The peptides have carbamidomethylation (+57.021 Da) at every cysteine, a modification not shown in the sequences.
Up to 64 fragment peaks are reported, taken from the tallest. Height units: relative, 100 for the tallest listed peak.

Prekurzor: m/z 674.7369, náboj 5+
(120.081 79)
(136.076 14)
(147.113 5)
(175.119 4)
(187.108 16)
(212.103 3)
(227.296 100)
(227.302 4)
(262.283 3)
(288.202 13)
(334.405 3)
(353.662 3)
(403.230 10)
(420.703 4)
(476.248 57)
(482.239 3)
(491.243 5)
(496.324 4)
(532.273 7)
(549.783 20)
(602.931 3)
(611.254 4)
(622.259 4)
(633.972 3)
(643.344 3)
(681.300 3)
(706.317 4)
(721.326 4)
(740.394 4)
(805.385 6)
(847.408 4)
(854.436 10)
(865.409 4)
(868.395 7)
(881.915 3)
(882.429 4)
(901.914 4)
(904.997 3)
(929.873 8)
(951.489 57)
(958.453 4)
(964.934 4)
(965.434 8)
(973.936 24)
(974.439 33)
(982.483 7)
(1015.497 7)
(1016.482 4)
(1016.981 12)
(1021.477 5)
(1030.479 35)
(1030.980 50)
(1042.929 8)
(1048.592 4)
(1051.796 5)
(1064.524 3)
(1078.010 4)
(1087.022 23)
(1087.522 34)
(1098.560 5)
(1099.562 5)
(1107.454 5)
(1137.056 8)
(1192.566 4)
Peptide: SGPQDHVFIYFTDHGSTGILVFPNEDLHVK (90%)
Modifications: none | Matched intensity: 64% | Cleavages seen: 13 of 29 | Measured neutral mass: 3368.648 Da | Order not shown by the fragments: S1-H6, Y10-G18, E25-D26, L27-V29
Peak assignments:
120.081,immonium F
951.489,y8
476.248,y8^2
1030.980,b19^2 iso1
1030.479,b19^2
1087.522,b20^2 iso1
974.439,b18^2 iso1
973.936,b18^2
1087.022,b20^2
549.783,y9^2
136.076,immonium Y
854.436,y7
965.434,b18-H2O^2 iso1
868.395,b8
147.113,y1
1099.562,y9 iso1
1021.477,b19-H2O^2
1098.560,y9
491.243,b9^2
1078.010,b20-H2O^2
706.317,internal PNEDLH
740.394,y6
721.326,b7
622.259,b6
964.934,b18-H2O^2
496.324,y4
212.103,internal PN
482.239,b9-H2O^2

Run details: Taxon: Homo sapiens. Digestion protease: trypsin. Instrument and fragmentation method: Orbitrap Exploris 480, HCD.